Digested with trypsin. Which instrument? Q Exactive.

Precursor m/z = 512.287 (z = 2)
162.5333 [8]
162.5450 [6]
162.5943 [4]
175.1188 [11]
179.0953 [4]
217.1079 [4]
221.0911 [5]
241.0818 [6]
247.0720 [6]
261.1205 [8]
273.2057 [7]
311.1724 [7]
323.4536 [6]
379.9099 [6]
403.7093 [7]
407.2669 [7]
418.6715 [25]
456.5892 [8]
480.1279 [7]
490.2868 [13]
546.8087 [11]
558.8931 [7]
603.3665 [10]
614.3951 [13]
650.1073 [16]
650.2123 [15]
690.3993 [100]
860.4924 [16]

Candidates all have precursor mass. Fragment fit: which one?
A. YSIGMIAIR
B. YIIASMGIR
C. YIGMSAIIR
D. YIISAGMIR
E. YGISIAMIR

Candidate E: YGISIAMIR. The b and y ions that match come to 3 for A, 2 for B, 3 for C, 2 for D and 6 for E.

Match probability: 0.99
What each peak is:
mz,ion
175.1188,y1+ +R
490.2868,y4+ +AMI
603.3665,y5+ +I
690.3993,y6+ +S
860.4924,y8+ +GI
221.0911,b2+ +YG